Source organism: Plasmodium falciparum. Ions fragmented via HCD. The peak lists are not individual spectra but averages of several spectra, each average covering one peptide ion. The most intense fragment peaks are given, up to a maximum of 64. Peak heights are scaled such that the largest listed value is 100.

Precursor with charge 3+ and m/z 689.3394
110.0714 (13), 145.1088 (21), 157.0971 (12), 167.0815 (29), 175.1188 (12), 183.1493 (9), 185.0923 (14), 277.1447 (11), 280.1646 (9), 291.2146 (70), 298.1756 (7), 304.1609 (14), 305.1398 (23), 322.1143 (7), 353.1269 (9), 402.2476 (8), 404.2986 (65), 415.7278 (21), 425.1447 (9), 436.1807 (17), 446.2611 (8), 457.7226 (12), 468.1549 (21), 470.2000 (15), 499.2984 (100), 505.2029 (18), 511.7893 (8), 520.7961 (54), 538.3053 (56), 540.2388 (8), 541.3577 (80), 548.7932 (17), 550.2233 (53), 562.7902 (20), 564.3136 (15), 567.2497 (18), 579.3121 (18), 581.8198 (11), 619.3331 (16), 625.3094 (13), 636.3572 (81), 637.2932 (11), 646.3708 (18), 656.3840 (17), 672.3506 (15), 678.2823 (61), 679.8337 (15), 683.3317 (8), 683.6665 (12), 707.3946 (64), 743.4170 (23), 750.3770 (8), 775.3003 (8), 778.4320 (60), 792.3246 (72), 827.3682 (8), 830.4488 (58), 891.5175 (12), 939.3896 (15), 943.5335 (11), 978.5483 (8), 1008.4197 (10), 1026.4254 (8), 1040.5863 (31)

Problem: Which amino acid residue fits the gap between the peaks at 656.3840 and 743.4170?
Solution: Taking the difference yields 87.0330, in agreement with serine (S), residue mass 87.0320.

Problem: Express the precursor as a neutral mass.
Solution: First m/z − 1.00728, then × 3: 2064.996 Da.

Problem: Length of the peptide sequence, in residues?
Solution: Residues: 15.

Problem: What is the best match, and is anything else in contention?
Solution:
1. [iTRAQ4plex]-C[Carbamidomethyl]MNQNFSPISSDHLK[iTRAQ4plex] 99%

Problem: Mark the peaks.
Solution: 541.3577 is y3, 792.3246 is b5, 291.2146 is y1, 404.2986 is y2, 678.2823 is b4, 830.4488 is y6, 520.7961 is y8^2, 550.2233 is b3, 1040.5863 is y8, 167.0815 is internal SP-H2O, 743.4170 is y5, 305.1398 is b1, 415.7278 is y6^2, 145.1088 is intact tag, 436.1807 is b2, 656.3840 is y4, 564.3136 is y9^2, 939.3896 is b6, 185.0923 is internal SP, 110.0714 is imm H, 157.0971 is internal SP-CO, 683.6665 is precursor-NH3^3, 637.2932 is internal PISSDH, 277.1447 is a1, 943.5335 is y7, 1008.4197 is b7-H2O, 280.1646 is internal SPI-H2O, 683.3317 is precursor-H2O^3, 750.3770 is y12-NH3^2, 1026.4254 is b7, 775.3003 is b5-NH3, 511.7893 is y8-H2O^2, 298.1756 is internal SPI

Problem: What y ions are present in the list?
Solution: y1, y2, y3, y4, y5, y6, y7, y8 and y9.

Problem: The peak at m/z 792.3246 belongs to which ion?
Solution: m/z 792.3246: b5, the first 5 residues (CMNQN), charge 1+.